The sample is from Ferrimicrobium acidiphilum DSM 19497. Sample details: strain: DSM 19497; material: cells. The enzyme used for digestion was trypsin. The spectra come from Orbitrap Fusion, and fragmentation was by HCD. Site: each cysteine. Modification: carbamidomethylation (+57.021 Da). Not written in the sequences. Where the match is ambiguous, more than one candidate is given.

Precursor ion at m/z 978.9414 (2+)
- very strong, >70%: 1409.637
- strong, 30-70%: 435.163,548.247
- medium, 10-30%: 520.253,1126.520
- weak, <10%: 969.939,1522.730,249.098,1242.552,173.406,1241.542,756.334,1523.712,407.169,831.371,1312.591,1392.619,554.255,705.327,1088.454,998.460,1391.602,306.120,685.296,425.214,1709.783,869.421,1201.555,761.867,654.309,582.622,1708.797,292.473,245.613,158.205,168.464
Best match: (-17.03)-QHGEIPADGAEIAMESYR
Reliability: 99%
Next best: none found
PTMs: cyclisation to pyroglutamate on the N-terminus
Mass error: -0.0 ppm
Share of listed intensity explained: 92%
Cleavages seen: 13 of 17
From protein: Baseplate J-like protein (FEAC_09190, A0A0D8FY67)
Precursor neutral mass: 1955.868 Da
Ion assignments: y3 +SYR = 425.214 | y4 +E = 554.255 | y5 +M = 685.296 | y6 +A = 756.334 | y7 +I = 869.421 | y8 +E = 998.460 | y10 +GA = 1126.520 | y11 +D = 1241.542 | y12 +A = 1312.591 | y13 +P = 1409.637 | y13^2 = 705.327 | y14 +I = 1522.730 | y14^2 = 761.867 | y16 +GE = 1708.797 | b2 +(-17.03)-QH = 249.098 | b3 +G = 306.120 | b4 +E = 435.163 | b5 +I = 548.247 | b8 +PAD = 831.371 | b11 +GAE = 1088.454 | b12 +I = 1201.555 | y13-17 = 1392.619 | a4 = 407.169 | a5 = 520.253 | precursor-18^2 = 969.939 | y11+i = 1242.552